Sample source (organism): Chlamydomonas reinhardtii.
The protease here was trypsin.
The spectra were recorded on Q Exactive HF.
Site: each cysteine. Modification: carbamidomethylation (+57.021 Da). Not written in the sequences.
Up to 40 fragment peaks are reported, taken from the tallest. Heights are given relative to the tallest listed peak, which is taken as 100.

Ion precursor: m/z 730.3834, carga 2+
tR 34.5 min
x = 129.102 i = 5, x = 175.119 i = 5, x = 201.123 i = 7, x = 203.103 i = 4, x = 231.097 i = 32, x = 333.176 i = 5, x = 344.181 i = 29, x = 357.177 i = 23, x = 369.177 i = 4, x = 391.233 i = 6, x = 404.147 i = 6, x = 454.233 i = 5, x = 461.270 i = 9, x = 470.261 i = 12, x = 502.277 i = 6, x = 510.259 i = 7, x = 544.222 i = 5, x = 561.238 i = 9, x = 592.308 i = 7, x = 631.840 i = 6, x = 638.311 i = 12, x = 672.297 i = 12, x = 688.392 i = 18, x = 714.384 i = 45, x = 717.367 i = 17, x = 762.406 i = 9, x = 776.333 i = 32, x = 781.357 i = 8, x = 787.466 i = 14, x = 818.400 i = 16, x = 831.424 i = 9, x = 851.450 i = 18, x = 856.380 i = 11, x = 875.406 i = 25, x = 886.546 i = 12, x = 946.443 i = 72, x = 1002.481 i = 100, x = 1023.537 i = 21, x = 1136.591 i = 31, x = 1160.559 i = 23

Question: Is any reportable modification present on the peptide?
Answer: Negative.

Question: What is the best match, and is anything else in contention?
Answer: SIVTLAVNTPECR
Certainty: very strong, 99%

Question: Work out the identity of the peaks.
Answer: 175.119 y1, 561.238 y4, 776.333 y6, 875.406 y7, 946.443 y8, 1160.559 y10, 201.123 b2, 544.222 y4-NH3